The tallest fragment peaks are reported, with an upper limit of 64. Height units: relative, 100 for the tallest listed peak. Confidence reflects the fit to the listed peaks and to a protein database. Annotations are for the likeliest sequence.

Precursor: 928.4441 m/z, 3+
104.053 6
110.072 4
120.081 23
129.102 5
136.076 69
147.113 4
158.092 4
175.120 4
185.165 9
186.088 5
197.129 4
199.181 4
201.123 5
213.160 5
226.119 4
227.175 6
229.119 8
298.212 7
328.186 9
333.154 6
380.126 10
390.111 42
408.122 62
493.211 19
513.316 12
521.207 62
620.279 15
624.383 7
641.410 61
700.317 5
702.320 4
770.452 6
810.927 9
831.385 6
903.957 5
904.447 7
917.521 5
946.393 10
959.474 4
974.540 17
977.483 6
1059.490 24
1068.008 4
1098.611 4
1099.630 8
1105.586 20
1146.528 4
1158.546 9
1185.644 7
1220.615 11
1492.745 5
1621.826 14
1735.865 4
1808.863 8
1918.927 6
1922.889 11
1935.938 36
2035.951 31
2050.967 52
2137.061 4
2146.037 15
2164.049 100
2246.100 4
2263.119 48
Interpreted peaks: M immonium (104.053); F immonium (120.081); y1-H2O+ (129.102); Y immonium (136.076); y1+ (147.113); int(LV-CO) (185.165); int(LD-CO) (201.123); int(LV) (213.160); int(PQ) (226.119); int(LD) (229.119); int(VLD) (328.186); a3+ (380.126); b3-H2O+ (390.111); b3+ (408.122); a4+ (493.211); b4+ (521.207); b5+ (620.279); y5-NH3+ (624.383); y5+ (641.410); y6+ (770.452); y13++ (810.927); y15++ (903.957); y7+ (917.521); y16-H2O++ (959.474); y8+ (974.540); y9+ (1105.586); y10+ (1220.615); y14+ (1735.865); y16-NH3+ (1918.927); y16+ (1935.938); y17+ (2050.967); y18-H2O+ (2146.037); y18+ (2164.049); y19-NH3+ (2246.100); y19+ (2263.119)
Putative IDs:
1. C(+39.99)TYLVLDEADRMLDMGFEPQIRK (70%)

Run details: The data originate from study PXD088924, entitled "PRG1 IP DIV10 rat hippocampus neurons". Organism of origin: Rattus norvegicus. For digestion, trypsin was used. Instrument for these spectra: Q Exactive HF-X. These are deconvoluted peaks, so an ion of higher charge, the precursor included, can appear at its 1+ m/z.